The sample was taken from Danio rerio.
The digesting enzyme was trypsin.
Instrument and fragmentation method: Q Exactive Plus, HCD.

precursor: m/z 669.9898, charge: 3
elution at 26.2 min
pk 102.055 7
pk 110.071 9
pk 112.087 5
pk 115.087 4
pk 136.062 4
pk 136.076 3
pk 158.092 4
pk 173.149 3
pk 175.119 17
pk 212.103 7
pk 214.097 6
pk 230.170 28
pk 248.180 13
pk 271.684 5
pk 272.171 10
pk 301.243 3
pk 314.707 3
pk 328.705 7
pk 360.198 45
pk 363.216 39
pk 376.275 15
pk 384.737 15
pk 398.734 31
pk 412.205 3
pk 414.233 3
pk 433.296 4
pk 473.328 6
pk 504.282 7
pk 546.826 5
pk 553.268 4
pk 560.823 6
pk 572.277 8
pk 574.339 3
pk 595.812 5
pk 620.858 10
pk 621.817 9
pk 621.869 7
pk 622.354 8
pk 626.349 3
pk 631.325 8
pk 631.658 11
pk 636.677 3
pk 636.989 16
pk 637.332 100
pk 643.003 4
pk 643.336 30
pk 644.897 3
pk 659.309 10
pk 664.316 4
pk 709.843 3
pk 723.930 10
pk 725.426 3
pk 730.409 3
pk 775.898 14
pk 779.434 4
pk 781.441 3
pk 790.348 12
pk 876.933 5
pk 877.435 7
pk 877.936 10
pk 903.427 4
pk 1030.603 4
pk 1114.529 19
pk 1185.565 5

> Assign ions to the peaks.
ion	m/z
y1 +R	175.119
y4 +GGA	360.198
y6 +PD	572.277
y7 +S	659.309
y8 +M	790.348
y9 +I	903.427
y11 +PN	1114.529
y12 +A	1185.565
b3^2 +[+229.1629]-VGR	271.684
b4^2 +N	328.705
b5^2 +S[+79.9663]	412.205
b8^2 +APN	553.268
y1-17	158.092
b5-98	725.426
b5-98^2	363.216
b6-98^2	398.734
b8-98^2	504.282
b9-98^2	560.823
b10-98^2	626.349
b11-18^2	709.843
b13-98^2	775.898
a1	301.243
p-98^3	637.332
p-17^3	664.316
PN internal	212.103
R-17 immonium	112.087
tag ion	230.170

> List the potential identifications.
[+229.1629]-VGRNS[+79.9663]APNIMSPDGGAR, near certain

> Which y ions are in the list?
y1, y4, y6, y7, y8, y9, y11 and y12.

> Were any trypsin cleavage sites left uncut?
Missed cleavages: 1; C-terminal to R3.

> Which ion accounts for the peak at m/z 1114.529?
Assignment for m/z 1114.529: y11, i.e. the last 11 residues (PNIMSPDGGAR), charge 1+.

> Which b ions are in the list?
b3, b4, b5 and b8.